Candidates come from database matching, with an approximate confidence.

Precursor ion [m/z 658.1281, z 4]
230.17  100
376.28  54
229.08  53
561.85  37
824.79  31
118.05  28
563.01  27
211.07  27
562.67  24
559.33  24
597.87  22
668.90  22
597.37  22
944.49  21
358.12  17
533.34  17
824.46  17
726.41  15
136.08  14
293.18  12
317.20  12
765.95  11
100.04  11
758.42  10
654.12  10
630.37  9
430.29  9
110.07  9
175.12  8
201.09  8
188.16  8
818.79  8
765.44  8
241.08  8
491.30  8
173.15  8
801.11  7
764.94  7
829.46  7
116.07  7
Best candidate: (+229.16)-SLEAQADK(+229.16)YSTK(+229.16)EDK(+229.16)
Chance of being right: 0.99
Other candidates: none in contention
PTMs: a TMT 6/10/11-plex tag on the N-terminus, a TMT 6/10/11-plex tag on K8, a TMT 6/10/11-plex tag on K12 and a TMT 6/10/11-plex tag on K15 | Elemental formula: C104[13C]16H197N23[15N]4O37 | Intensity explained: 42% | Cleavages seen: 9 of 14 | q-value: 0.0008 | From protein: Tropomyosin beta chain (Tpm2, P58774) | Position in protein: 206-220 | Species: Mus musculus
Marked peaks: immonium Y 136.08, cleaved tag 230.17, b1 317.20, y1 376.28, b2 430.29, y2 491.30, b3 559.33, y8+++ 562.67, y8+++ iso1 563.01, b4 630.37, b5 758.42, b6 829.46, b7 944.49

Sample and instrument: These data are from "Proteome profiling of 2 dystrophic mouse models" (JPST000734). Biological source: Mus musculus. Peptides were produced with trypsin as the protease. The measurements used Q Exactive as the mass spectrometer and HCD for fragmentation.